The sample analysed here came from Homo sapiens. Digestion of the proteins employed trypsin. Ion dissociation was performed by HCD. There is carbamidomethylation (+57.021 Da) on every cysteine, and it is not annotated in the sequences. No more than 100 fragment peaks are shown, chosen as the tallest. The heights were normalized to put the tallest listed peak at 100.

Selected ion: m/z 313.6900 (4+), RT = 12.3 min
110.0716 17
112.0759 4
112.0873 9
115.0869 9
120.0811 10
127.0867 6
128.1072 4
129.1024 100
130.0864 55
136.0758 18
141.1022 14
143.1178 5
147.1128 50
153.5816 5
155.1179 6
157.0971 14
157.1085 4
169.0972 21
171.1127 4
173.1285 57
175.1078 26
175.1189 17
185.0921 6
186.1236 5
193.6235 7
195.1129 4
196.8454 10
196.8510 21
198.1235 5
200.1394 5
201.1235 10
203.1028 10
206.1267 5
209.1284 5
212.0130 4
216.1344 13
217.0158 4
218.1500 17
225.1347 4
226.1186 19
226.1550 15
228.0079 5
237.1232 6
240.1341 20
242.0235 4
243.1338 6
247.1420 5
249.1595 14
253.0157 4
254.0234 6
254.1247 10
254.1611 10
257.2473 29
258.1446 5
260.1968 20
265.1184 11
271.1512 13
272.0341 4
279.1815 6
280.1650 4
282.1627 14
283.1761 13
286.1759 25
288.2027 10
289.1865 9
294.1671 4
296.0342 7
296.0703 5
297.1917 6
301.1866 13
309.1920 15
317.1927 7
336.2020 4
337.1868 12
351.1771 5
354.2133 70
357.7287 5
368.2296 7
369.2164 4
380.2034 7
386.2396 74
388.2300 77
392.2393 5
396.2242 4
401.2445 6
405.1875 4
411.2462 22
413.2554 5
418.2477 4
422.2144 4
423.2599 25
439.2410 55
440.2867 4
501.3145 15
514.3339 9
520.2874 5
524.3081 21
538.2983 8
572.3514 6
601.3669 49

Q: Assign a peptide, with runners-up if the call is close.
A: KPAGPSISKPAAK (near certain, 99%)

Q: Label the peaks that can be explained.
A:
ion	m/z
y1-H2O	129.10
y1-NH3	130.09
y1	147.11
b4-NH3++	169.10
y4++	193.62
y2-H2O	200.14
b2-NH3	209.13
y2	218.15
PAG internal	226.12
b2	226.16
PAA internal	240.13
y5-NH3++	249.16
b3-H2O	279.18
b3-NH3	280.17
y3	289.19
b3	297.19
y6++	301.19
prec-H2O++++	309.19
b7-H2O++	317.19
b4-H2O	336.20
b4-NH3	337.19
b4	354.21
y7++	357.73
y4-H2O	368.23
b12+++	369.22
y4	386.24
y8-H2O++	392.24
y8++	401.24
y5	514.33
b6-H2O	520.29
b6	538.30
y6	601.37

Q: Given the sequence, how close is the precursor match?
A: The theoretical m/z is 313.6909, which gives an error of -3.0 ppm.